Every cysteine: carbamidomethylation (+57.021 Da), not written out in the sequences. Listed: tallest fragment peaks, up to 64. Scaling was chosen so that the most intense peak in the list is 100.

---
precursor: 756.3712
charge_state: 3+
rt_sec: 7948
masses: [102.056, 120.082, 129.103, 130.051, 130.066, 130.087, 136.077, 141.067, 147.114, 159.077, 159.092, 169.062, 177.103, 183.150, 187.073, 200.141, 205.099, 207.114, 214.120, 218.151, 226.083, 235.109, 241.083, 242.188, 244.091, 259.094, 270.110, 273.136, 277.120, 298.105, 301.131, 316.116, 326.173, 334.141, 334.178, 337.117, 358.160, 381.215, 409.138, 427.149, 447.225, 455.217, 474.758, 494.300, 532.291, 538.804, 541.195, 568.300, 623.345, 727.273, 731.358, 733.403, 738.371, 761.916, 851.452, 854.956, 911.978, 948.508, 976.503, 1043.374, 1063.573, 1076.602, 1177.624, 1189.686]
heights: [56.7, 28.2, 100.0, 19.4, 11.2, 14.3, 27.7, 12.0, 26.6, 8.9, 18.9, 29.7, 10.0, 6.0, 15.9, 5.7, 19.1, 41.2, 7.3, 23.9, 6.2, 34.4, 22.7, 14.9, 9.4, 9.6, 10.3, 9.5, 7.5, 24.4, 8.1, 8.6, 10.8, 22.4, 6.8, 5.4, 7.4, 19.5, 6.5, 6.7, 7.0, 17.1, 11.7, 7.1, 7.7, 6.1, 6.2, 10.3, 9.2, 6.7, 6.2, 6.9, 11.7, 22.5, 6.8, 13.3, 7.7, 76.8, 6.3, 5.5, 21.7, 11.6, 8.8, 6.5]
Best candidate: EGEENWGFELKPLDEIYAK
Estimated probability: 0.99
Calculated monoisotopic mass: 2266.0794 Da | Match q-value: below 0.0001 | Organism: Candida albicans | Measured neutral mass: 2266.092 Da | Order taken from the database: E1-G2, F8-E9
Peak annotations: 102.056 (a1); 120.082 (imm F); 129.103 (y1-H2O); 130.087 (y1-NH3); 136.077 (imm Y); 147.114 (y1); 159.077 (a2); 159.092 (imm W); 169.062 (b2-H2O); 177.103 (GF-CO internal); 187.073 (b2); 200.141 (y2-H2O); 205.099 (GF internal); 207.114 (YA-CO internal); 218.151 (y2); 235.109 (YA internal); 241.083 (EE-H2O internal); 242.188 (LK internal); 259.094 (EE internal); 273.136 (NW-CO internal); 277.120 (FE internal); 298.105 (b3-H2O); 301.131 (NW internal); 316.116 (b3); 326.173 (PLD internal); 334.141 (GFE internal); 358.160 (LDE internal); 381.215 (y3); 427.149 (b4-H2O); 447.225 (GFEL internal); 455.217 (PLDE internal); 474.758 (y8++); 494.300 (y4); 538.804 (y9++); 541.195 (b5-H2O); 568.300 (PLDEI internal); 623.345 (y5); 727.273 (b6-H2O); 733.403 (y12++); 738.371 (y6); 761.916 (y13++); 851.452 (y7); 854.956 (y14++); 911.978 (y15++); 948.508 (y8); 976.503 (y16++); 1076.602 (y9); 1189.686 (y10)

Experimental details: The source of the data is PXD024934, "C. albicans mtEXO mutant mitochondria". The biological source of the sample is Candida albicans. Experimental condition: material: isolated mitochondria; extract: FASP trypsin digest. Proteins were digested with trypsin. Instrument: LTQ Orbitrap Elite; fragmentation: HCD.